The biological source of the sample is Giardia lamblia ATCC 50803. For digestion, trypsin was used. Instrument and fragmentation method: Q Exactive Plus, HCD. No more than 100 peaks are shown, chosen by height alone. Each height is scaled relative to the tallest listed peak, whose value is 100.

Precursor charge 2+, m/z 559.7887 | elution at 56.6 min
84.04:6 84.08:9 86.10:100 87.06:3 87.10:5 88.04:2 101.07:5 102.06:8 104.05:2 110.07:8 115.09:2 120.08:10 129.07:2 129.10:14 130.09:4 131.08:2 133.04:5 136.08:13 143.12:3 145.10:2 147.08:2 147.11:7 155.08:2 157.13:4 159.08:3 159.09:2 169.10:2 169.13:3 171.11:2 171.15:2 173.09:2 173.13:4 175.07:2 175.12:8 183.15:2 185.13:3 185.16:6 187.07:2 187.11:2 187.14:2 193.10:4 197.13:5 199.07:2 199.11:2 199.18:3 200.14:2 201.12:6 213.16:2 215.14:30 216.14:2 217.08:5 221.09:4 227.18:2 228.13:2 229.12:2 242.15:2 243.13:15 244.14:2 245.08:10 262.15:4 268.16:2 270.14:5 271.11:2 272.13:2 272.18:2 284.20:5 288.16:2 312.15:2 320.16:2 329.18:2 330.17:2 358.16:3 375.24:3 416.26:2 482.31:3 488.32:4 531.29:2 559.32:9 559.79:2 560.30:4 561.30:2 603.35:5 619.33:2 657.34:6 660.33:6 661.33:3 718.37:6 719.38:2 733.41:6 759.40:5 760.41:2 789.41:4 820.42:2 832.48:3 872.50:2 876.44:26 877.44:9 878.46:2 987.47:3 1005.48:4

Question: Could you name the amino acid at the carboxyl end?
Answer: Arginine (R).

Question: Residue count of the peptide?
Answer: 10 residues in total.

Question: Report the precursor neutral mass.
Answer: 1117.563 Da, from (m/z − 1.00728) × 2.

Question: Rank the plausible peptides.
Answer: LESADDLLSR - 99%

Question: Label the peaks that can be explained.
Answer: 84.04 Imm-E-H2O, 86.10 Imm-L/I, 87.10 Imm-L/I M+1, 88.04 Imm-D, 102.06 Imm-E, 131.08 SA-CO internal, 159.08 SA internal, 173.13 LS-CO internal, 175.12 y1, 187.07 AD internal, 199.07 ES-H2O internal, 199.18 LL-CO internal, 201.12 LS internal, 215.14 a2, 216.14 a2 M+1, 217.08 ES internal, 227.18 LL internal, 229.12 DL internal, 243.13 b2, 244.14 b2 M+1, 262.15 y2, 312.15 b3-H2O, 330.17 b3, 375.24 y3, 488.32 y4, 603.35 y5, 718.37 y6, 719.38 y6 M+1, 789.41 y7, 876.44 y8, 877.44 y8 M+1, 878.46 y8 M+2, 987.47 y9-H2O, 1005.48 y9